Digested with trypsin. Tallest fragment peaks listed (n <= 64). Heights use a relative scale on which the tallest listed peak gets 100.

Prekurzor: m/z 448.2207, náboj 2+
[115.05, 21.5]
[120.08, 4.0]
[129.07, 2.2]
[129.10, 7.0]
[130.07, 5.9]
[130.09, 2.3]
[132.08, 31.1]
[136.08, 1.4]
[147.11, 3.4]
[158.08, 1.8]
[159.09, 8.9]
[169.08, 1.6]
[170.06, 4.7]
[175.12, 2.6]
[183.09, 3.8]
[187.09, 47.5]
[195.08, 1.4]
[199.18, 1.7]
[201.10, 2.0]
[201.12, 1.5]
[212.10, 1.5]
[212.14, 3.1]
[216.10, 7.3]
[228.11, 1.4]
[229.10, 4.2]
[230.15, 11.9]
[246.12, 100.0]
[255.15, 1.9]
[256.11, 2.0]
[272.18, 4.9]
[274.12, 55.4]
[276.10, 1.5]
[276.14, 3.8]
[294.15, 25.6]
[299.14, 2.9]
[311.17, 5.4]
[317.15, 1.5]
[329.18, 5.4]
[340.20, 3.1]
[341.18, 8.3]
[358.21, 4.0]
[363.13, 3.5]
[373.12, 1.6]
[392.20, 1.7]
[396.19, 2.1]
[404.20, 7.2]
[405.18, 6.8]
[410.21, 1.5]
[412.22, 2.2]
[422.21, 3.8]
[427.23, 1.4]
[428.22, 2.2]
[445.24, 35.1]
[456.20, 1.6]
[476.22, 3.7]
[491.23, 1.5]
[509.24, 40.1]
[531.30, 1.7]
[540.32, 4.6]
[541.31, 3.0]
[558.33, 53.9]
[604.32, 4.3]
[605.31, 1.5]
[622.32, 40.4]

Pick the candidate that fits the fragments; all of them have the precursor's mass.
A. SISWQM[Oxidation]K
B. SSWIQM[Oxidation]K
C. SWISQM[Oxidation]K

C. For the b and y ions, the match counts are 4 for A, 3 for B and 6 for C.

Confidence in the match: very strong
Fragment annotation: {"129.10": "y1-H2O", "130.09": "y1-NH3", "147.11": "y1", "159.09": "Imm-W", "201.12": "internal IS", "216.10": "internal SQ", "230.15": "y2-CH4SO", "246.12": "a2", "256.11": "b2-H2O", "274.12": "b2", "276.10": "internal QM[Oxidation]", "276.14": "y2-H2O", "294.15": "y2", "311.17": "internal ISQ-H2O", "329.18": "internal ISQ", "358.21": "y3-CH4SO", "363.13": "internal SQM[Oxidation]", "396.19": "y6-NH3^2", "404.20": "y3-H2O", "405.18": "y3-NH3", "422.21": "y3", "445.24": "y4-CH4SO", "476.22": "internal ISQM[Oxidation]", "491.23": "y4-H2O", "509.24": "y4", "558.33": "y5-CH4SO", "604.32": "y5-H2O", "622.32": "y5"}